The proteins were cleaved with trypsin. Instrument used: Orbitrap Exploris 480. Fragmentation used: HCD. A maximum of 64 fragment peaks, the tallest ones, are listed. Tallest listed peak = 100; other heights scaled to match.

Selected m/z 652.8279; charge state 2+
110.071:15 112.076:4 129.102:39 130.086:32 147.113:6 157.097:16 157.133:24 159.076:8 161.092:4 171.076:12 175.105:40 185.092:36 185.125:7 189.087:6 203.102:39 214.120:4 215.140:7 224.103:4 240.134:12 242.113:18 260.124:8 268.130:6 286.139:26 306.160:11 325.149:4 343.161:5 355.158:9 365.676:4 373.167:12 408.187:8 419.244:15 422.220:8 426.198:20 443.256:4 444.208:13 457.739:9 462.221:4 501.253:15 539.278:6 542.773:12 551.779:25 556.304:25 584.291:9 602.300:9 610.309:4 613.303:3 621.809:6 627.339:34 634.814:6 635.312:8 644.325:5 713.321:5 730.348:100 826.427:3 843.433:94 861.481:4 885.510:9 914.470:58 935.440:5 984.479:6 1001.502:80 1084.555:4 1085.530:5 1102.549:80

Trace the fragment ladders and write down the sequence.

The precursor's neutral mass is 1303.641 Da, given m/z 652.8279 and charge 2+.

y series (read from the C-terminus; start 19.018, water plus a proton):
y2 306.160: +287.142 = a gap (could be M + R, or T + W, in either order)
y3 419.244: +113.084 = L/I
y4 556.304: +137.060 = H
y5 627.339: +71.035 = A
y6 730.348: +103.009 = C
y7 843.433: +113.085 = L/I
y8 914.470: +71.037 = A
y9 1001.502: +87.032 = S
y10 1102.549: +101.047 = T
Mass difference, last y ion to MH+: 202.10 = perhaps T + T

b ions read from the N-terminal end; the starting point is a proton (1.007):
b2 203.102: +202.095 = a gap (could be A + M, or C + V, or T + T, in either order)
b ion 462.221: +259.119 = a gap (could be C + R, or K + M, or M + Q, in either order)

Result: <202.095>TSALCAHL<287.142>, incomplete where a mass is shown. L = Leu or Ile.

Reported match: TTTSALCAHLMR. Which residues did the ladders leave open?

TT weighs 202.095, for the gap of 202.095.
MR weighs 287.142, for the gap of 287.142.
Its calculated mass is 1303.638 Da, and the precursor gives 1303.641.

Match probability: 99%
Peak labels:
immonium H 110.071
int SA 159.076
int TS-CO 161.092
int TS-H2O 171.076
a2 175.105
b2-H2O 185.092
int TS 189.087
b2 203.102
int TSA-H2O 242.113
int TSA 260.124
b3-H2O 286.139
y2 306.160
y6++ 365.676
b4-H2O 373.167
y3 419.244
y7++ 422.220
b5-H2O 444.208
y8++ 457.739
b5 462.221
y9++ 501.253
y4-NH3 539.278
y10-H2O++ 542.773
y10++ 551.779
y4 556.304
y11++ 602.300
y5-NH3 610.309
y5 627.339
y6-NH3 713.321
y6 730.348
y7 843.433
y8 914.470
y9-NH3 984.479
y9 1001.502
y10-NH3 1085.530
y10 1102.549